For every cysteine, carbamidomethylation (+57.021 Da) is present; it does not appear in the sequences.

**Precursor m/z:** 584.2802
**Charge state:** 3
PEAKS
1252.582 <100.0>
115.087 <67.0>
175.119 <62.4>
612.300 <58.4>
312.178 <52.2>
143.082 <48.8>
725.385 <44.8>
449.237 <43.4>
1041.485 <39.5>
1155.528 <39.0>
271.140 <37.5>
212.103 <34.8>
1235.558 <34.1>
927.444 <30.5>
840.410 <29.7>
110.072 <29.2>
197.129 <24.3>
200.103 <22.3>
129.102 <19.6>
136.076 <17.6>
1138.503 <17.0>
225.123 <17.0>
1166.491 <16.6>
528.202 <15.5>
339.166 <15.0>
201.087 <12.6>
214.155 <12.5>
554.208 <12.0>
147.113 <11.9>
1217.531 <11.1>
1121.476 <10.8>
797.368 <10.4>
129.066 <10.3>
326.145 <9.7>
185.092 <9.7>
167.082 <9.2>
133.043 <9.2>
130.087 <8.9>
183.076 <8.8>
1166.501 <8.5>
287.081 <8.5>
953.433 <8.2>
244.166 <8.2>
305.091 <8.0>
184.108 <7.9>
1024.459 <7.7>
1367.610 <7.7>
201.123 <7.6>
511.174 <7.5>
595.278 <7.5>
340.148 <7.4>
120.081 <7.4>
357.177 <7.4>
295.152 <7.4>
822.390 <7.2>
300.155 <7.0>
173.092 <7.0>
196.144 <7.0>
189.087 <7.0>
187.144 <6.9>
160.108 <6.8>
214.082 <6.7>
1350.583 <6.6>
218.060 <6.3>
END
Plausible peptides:
* AAQLDPNNSDIYHHR	very high
Modifications: none
Formula: C74H111N25O25
Theoretical neutral mass: 1749.8183 Da
Precursor error: +0.3 ppm
Matched intensity: 72%
Measured neutral mass: 1749.819 Da
Assigned peaks: 110.072 -> immonium H, 115.087 -> a2, 136.076 -> immonium Y, 143.082 -> b2, 175.119 -> y1, 184.108 -> internal PN-28, 200.103 -> internal AQ, 212.103 -> internal PN, 225.123 -> y3^2+, 271.140 -> b3, 295.152 -> y2-17, 312.178 -> y2, 326.145 -> internal PNN, 357.177 -> internal QLD, 449.237 -> y3, 528.202 -> internal PNNSD, 595.278 -> y4-17, 612.300 -> y4, 725.385 -> y5, 840.410 -> y6, 927.444 -> y7, 1024.459 -> y8-17, 1041.485 -> y8, 1138.503 -> y9-17, 1155.528 -> y9, 1235.558 -> y10-17, 1252.582 -> y10, 1350.583 -> y11-17, 1367.610 -> y11

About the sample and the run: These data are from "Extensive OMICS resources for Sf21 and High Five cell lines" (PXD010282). The study's record names Spodoptera frugiperda and Trichoplusia ni. The sample: strain: Sf21; material: cells; extract: tryptic peptides, high pH reversed-phase prefractionated; method: MaxQuant Andromeda peak list, HCD FTMS. The enzyme used for digestion was trypsin. Multiply charged fragments may be listed at their singly charged m/z, since the data were charge-deconvoluted.